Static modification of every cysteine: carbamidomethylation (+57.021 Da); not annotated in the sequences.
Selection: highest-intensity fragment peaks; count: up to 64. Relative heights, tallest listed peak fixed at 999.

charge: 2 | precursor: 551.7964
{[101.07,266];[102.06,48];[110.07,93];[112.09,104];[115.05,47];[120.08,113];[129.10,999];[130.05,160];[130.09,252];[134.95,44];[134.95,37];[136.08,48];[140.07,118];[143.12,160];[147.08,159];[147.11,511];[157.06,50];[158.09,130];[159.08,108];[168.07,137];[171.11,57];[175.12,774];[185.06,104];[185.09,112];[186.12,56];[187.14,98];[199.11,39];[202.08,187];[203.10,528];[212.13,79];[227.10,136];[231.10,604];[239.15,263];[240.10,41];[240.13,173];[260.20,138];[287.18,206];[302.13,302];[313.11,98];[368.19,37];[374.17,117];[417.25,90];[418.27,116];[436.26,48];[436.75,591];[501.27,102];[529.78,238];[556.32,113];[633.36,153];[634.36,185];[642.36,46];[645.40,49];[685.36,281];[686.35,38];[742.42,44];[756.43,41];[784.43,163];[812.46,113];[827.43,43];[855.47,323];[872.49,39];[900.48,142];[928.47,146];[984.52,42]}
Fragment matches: immonium E 102.06 | immonium R-NH3 112.09 | internal-AV-CO 143.12 | y1-NH3 158.09 | internal-AV 171.11 | y1 175.12 | a2 203.10 | b2 231.10 | y4 2+ 287.18 | b3 302.13 | y3 417.25 | y7 2+ 436.75 | y8 2+ 501.27 | y4-NH3 556.32 | y5-NH3 685.36 | b6 686.35 | y6-NH3 784.43 | y7-NH3 855.47 | y7 872.49 | a8 900.48 | b8 928.47 | y8-NH3 984.52
Candidate sequences:
1. TEAVERLER 99%
Elemental formula: C45H79N15O17; Calculated monoisotopic mass: 1101.5778 Da; Share of listed intensity explained: 46%; Bonds covered: 6 of 8; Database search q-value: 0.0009; From protein: Myosin-14 (Myh14, Q6URW6); Location: 1433-1441; Observed mass: 1101.578 Da; Order not shown by the fragments: V4-E5, L7-E8

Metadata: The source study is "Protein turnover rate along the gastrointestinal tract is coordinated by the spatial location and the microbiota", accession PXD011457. Derived from Mus musculus. Conditions of this sample: treatment: germ-free. For digestion, trypsin was used. Precursors were fragmented using HCD.